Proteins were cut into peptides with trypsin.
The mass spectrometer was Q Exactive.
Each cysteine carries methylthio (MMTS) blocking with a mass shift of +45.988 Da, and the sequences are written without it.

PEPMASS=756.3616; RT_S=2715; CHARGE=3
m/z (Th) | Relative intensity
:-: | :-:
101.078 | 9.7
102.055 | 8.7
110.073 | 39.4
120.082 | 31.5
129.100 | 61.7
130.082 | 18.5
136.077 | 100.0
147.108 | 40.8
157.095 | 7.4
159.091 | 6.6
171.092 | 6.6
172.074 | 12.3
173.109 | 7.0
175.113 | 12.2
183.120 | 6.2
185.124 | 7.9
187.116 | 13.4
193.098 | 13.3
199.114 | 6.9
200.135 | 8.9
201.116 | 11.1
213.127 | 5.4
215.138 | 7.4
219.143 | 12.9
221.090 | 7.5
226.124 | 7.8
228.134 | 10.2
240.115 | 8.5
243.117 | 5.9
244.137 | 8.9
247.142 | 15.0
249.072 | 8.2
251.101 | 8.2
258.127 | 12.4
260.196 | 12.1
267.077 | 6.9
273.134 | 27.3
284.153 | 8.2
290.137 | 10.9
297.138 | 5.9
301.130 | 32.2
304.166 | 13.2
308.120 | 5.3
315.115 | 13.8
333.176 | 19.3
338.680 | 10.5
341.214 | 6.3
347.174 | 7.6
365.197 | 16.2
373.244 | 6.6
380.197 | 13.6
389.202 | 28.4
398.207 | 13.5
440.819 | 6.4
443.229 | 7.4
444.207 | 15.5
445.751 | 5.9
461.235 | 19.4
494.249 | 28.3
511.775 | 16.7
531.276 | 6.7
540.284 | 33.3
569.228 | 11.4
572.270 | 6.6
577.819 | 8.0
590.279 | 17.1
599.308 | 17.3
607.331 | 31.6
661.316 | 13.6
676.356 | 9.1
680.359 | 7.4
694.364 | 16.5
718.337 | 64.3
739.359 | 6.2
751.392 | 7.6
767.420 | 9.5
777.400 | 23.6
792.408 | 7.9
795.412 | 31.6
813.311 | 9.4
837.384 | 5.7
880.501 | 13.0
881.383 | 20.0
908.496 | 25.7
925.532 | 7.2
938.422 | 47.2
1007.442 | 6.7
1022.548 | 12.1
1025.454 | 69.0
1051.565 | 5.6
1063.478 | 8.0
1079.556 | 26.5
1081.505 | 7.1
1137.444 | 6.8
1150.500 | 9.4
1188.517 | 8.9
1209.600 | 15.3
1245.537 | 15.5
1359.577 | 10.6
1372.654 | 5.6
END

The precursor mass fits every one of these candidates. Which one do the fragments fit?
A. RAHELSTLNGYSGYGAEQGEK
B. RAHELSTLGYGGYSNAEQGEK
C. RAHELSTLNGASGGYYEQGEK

Option A, RAHELSTLNGYSGYGAEQGEK. The matched b and y ions number 21 for A, 13 for B and 17 for C.

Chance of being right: 99%
Fragment assignments:
imm. E	102.055
imm. H	110.073
imm. Y	136.077
internal NG	172.074
internal GY-CO	193.098
internal TL	215.138
internal GY	221.090
internal LN	228.134
internal YS	251.101
b5++	304.166
y3	333.176
b6-H2O++	338.680
b7-H2O++	389.202
b7++	398.207
y4-H2O	443.229
y4-NH3	444.207
b8-H2O++	445.751
y4	461.235
b4	494.249
b9++	511.775
b10-H2O++	531.276
b10++	540.284
y5-H2O	572.270
y5	590.279
b5	607.331
y6	661.316
b6-H2O	676.356
b6	694.364
y7	718.337
a7	767.420
b7-H2O	777.400
b7	795.412
a8	880.501
b8	908.496
y9	938.422
y10-H2O	1007.442
b9	1022.548
y10	1025.454
a10	1051.565
b10	1079.556
y11	1188.517
y12	1245.537
y13	1359.577